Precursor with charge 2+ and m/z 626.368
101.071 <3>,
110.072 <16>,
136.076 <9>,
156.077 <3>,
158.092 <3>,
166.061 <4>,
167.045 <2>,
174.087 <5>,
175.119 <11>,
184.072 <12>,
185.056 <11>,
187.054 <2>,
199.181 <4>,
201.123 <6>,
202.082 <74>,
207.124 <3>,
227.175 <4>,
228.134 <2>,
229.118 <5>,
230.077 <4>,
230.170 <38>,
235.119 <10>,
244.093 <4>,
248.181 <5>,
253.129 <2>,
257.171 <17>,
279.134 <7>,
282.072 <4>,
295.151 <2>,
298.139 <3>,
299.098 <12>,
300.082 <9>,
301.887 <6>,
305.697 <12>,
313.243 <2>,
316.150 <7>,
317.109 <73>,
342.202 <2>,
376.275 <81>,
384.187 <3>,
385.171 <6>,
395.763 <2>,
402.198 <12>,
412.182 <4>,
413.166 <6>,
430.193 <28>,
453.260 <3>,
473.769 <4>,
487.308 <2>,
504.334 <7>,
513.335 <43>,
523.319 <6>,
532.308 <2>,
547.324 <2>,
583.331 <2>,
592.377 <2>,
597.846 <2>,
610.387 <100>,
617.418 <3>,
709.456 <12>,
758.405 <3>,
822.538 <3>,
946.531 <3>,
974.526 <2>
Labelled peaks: 376.275 y1 +K[TMT6plex], 513.335 y2 +H, 610.387 y3 +P, 709.456 y4 +V, 822.538 y5 +I, 202.082 b2 +NS, 317.109 b3 +D, 430.193 b4 +I, 592.377 y3-H2O, 184.072 b2-H2O, 185.056 b2-NH3, 299.098 b3-H2O, 300.082 b3-NH3, 412.182 b4-H2O, 413.166 b4-NH3, 174.087 a2, 402.198 a4, 199.181 II-CO internal, 201.123 DI-CO internal, 207.124 PH-CO internal, 227.175 II internal, 229.118 DI internal, 235.119 PH internal, 298.139 SDI-H2O internal, 316.150 SDI internal, 342.202 DII internal, 110.072 Imm-H, 230.170 whole tag
Interpretation: NSDIIVPHK[TMT6plex] 0.99
Mods: a TMT 6/10/11-plex tag on K9 | Molecular formula: C53[13C]4H95N14[15N]O16 | Theoretical neutral mass: 1250.7186 Da | Explained intensity: 79% | Backbone bonds with an ion: 7 of 8 | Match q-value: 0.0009 | Organism: Mus musculus | Measured neutral mass: 1250.721 Da | Stretches of unproven order: N1-S2

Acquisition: The sample was taken from Mus musculus. Sample conditions: material: heart; mixed conditions: sexes and strains or genotypes in one TMT set; fraction: 3. Protein digestion was performed with trypsin. These are HCD spectra acquired on Q Exactive HF.